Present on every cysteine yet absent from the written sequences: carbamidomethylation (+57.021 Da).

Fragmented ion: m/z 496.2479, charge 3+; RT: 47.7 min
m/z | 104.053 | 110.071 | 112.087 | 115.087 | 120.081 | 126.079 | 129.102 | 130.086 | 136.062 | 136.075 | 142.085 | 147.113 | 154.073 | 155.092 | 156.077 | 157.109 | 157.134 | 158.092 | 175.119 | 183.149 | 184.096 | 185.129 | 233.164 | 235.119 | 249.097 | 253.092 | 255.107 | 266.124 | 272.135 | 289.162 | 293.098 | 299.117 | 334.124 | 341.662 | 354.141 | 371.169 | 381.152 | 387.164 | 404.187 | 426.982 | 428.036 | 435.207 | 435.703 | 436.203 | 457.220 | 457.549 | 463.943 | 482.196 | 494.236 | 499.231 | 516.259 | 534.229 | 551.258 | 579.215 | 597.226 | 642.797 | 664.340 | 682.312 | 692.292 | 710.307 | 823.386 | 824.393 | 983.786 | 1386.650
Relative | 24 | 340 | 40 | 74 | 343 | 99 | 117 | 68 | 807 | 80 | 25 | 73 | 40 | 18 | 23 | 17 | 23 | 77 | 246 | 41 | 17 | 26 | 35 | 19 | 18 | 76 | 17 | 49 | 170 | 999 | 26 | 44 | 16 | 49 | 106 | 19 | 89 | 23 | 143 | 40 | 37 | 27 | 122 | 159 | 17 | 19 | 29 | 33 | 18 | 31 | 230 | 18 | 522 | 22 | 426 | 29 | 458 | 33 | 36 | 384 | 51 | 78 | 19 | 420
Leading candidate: TDHQDLIIFDNR, probability 99%
Mods: none
Theoretical neutral mass: 1485.7212 Da
Precursor error: +0.4 ppm
Share of listed intensity explained: 61%
Bonds covered: 9 of 11
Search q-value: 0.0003
Observed mass: 1485.722 Da
Order not shown by the fragments: T1-H3
Fragment assignments: 289.162 = y2 | 551.258 = y4 | 664.340 = y5 | 597.226 = b5 | 710.307 = b6 | 120.081 = immonium F | 110.071 = immonium H | 175.119 = y1 | 272.135 = y2-NH3 | 404.187 = y3 | 354.141 = b3 | 381.152 = int(DHQ) | 158.092 = y1-NH3 | 253.092 = int(DH) | 823.386 = b7 | 266.124 = int(HQ) | 299.117 = b5++ | 112.087 = immonium R-NH3 | 692.292 = b6-H2O | 682.312 = a6 | 482.196 = b4 | 387.164 = y3-NH3 | 579.215 = b5-H2O | 494.236 = int(HQDL) | 534.229 = y4-NH3 | 157.109 = y1-H2O

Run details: The protease here was trypsin.